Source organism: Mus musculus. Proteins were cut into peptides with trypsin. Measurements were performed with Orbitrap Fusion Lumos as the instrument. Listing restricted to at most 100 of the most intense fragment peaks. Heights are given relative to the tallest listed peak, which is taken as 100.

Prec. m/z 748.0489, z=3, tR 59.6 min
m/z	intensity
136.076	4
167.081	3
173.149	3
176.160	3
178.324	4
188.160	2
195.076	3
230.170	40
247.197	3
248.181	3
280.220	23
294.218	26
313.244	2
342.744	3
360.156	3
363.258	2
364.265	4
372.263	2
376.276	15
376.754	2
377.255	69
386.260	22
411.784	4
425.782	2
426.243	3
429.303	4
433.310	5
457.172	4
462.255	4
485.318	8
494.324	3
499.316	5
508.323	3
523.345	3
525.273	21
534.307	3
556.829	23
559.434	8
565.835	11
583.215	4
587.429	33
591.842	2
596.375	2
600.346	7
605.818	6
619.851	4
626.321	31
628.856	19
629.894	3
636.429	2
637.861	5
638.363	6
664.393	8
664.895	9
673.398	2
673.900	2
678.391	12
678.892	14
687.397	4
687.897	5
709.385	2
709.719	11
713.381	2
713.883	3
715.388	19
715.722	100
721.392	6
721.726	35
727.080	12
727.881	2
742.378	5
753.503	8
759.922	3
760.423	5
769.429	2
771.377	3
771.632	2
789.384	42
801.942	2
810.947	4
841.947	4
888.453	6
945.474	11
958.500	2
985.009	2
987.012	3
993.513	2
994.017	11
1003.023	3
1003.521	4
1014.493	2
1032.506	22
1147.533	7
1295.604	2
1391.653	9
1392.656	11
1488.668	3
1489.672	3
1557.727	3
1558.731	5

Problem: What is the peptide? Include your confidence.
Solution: (tmt)-K(tmt)PS(ph)PFDSGVYTC(mmts)K(tmt)
Est. probability: 99%

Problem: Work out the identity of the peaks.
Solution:
136.076,imm Y
230.170,whole tag
294.218,b(1)++
342.744,b(2)++
360.156,int(PFD)
376.276,y(1)
377.255,b(3)-H3PO4++
425.782,b(4)-H3PO4++
426.243,b(3)++
499.316,b(5)-H3PO4++
525.273,y(2)
556.829,b(6)-H3PO4++
559.434,a(1)
587.429,b(1)
600.346,b(7)-H3PO4++
605.818,b(6)++
626.321,y(3)
628.856,b(8)-H3PO4++
678.391,b(9)-H3PO4++
678.892,b(9)-H3PO4++ isotope
715.388,precursor-H3PO4+++
742.378,precursor-NH3+++
753.503,b(3)-H3PO4
759.922,b(10)-H3PO4++
771.377,y(4)-H2O
789.384,y(4)
888.453,y(5)
945.474,y(6)
1014.493,y(7)-H2O
1032.506,y(7)
1147.533,y(8)
1391.653,y(10)
1392.656,y(10) isotope
1557.727,y(12)-H3PO4
1558.731,y(12)-H3PO4 isotope

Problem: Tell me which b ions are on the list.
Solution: b1, b2, b3 and b6.

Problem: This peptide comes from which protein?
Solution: Myosin-binding protein H (Mybph, P70402), residues 449 to 461.